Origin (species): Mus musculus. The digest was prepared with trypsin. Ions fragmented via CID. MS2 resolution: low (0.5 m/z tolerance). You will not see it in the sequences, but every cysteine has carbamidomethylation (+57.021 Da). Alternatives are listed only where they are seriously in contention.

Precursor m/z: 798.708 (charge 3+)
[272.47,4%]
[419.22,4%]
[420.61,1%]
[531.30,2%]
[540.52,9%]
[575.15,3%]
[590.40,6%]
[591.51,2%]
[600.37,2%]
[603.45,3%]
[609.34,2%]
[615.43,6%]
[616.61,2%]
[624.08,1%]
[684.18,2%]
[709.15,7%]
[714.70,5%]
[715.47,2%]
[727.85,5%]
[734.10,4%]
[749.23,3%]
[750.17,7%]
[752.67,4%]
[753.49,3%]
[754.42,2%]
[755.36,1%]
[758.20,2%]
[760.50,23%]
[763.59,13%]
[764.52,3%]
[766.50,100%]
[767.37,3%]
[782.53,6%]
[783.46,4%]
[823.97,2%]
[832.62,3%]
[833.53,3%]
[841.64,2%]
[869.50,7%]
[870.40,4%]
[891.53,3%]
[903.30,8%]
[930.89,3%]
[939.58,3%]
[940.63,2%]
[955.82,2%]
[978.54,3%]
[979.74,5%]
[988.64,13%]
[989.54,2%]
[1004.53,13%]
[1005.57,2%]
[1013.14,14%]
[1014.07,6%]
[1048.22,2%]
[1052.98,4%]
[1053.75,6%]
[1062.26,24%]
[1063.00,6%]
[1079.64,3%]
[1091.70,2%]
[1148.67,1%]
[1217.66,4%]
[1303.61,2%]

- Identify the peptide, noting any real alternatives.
  RTFGGAPGFSLGS[Phospho]PLSS[Phospho]PVFPR - almost certain

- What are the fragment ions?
  y_3	419.22
y_9++	540.52
b_6	590.40
b_6 isotope	591.51
y_11-H3PO4++	603.45
b_13-H3PO4++	609.34
y_5	615.43
y_5 isotope	616.61
y_12++	709.15
b_15-H3PO4++	714.70
y_13++	752.67
b_15++	763.59
p-H3PO4+++	766.50
y_6	782.53
y_6 isotope	783.46
b_17-H3PO4++	841.64
y_7	869.50
y_7 isotope	870.40
b_9	891.53
y_16++	903.30
b_10	978.54
b_19++	988.64
b_20-H3PO4++	1013.14
b_20++	1062.26
y_9	1079.64
b_11	1091.70
b_13-H3PO4	1217.66
y_11	1303.61

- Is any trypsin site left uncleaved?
  1 missed: after R1.